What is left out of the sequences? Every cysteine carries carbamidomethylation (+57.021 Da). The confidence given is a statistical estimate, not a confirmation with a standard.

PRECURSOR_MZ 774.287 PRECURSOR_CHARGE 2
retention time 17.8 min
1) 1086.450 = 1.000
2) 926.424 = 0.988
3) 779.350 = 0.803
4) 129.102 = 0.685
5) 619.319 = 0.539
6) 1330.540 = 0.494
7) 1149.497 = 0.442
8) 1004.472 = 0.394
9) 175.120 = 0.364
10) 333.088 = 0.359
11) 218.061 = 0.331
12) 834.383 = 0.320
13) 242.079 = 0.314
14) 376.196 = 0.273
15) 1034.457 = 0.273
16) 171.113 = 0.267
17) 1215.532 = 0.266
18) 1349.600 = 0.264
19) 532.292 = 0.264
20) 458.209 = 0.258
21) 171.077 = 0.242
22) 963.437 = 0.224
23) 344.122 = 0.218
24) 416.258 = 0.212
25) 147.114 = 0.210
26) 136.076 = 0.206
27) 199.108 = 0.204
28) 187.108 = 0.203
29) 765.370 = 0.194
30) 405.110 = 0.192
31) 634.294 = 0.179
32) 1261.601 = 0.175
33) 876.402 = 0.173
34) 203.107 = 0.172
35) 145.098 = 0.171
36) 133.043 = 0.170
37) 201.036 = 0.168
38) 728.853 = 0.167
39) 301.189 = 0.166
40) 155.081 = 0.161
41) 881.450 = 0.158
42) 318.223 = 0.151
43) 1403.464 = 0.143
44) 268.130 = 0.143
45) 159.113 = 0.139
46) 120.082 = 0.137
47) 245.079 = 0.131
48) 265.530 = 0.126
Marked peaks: 175.120 is y1 +R | 376.196 is y3 +SN | 532.292 is y5 +GV | 619.319 is y6 +S | 779.350 is y7 +C | 926.424 is y8 +F | 1086.450 is y9 +C | 218.061 is b2 +GC | 333.088 is b3 +D | 159.113 is internal-VS-CO | 187.108 is internal-VS | 245.079 is internal-DE | 405.110 is internal-CDE | 120.082 is F immonium | 133.043 is C(cam) immonium
Plausible peptides:
1) GCDECFCSGVSNR (prob. 99%)
Bond coverage: 9 of 12; From protein: Laminin subunit alpha-2 (LAMA2, P24043); Protein positions: 514-526; Species: Homo sapiens; Order taken from the database: G1-C2, G9-V10, S11-N12
Looks chimeric with: TPSLDAEGSNCPATK (2+, m/z 774.35): 147.114 is y1 | 199.108 is b2 | 834.383 is y8 | 1034.457 is y10 | 1149.497 is y11 | 1349.600 is y13

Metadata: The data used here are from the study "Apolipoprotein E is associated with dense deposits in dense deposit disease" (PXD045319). Species sampled: Homo sapiens. Sample conditions: material: laser-microdissected glomeruli (FFPE kidney biopsy). Protease for the digest: trypsin.